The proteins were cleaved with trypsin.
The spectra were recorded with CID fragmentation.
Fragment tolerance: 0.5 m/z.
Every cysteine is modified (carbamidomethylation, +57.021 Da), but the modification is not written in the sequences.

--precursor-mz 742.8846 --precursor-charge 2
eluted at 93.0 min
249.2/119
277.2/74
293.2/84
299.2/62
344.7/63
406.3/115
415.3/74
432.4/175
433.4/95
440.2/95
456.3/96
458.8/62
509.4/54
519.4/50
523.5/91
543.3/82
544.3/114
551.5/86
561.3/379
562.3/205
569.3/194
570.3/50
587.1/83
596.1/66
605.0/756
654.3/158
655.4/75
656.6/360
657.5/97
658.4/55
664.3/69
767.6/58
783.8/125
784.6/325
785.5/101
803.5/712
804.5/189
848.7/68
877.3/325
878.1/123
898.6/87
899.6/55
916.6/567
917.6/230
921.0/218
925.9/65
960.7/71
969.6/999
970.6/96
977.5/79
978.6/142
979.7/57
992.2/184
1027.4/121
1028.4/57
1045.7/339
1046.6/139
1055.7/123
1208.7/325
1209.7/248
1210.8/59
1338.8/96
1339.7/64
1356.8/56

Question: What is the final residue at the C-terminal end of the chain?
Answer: K (lysine).

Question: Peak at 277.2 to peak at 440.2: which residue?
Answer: The step is 163.0; tyrosine (Y) has residue mass 163.1 and matches it.

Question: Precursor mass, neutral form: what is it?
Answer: Computed: 1483.755 Da. Method: (m/z − 1.00728) × 2.

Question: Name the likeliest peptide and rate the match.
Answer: {"LYYELLEEREK": "99%"}

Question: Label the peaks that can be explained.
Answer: y3 +REK at 432.4, y4 +E at 561.3, y6 +LE at 803.5, y7 +L at 916.6, y7^2 at 458.8, y8 +E at 1045.7, y8^2 at 523.5, y9 +Y at 1208.7, y9^2 at 605.0, b2 +LY at 277.2, b3 +Y at 440.2, b4 +E at 569.3, b9 at 1209.7, b10 +E at 1338.8, y3-17 at 415.3, y4-18 at 543.3, y4-17 at 544.3, y7-18 at 898.6, b4-18 at 551.5, b5-18 at 664.3, a2 at 249.2, a6 at 767.6, b4 M+1 at 570.3, y6 M+1 at 804.5, y7 M+1 at 917.6, y8 M+1 at 1046.6, b9 M+1 at 1210.8, b10 M+1 at 1339.7

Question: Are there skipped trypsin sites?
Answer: Yes: after R9 (1 in all).

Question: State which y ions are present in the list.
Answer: y3, y4, y6, y7, y8 and y9.

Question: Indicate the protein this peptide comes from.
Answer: oxoglutarate dehydrogenase (succinyl-transferring) (AZI85_05965, A0A150WFF7, Bdellovibrio bacteriovorus), residues 792 to 802 (not unique: other genes encoding it, 3).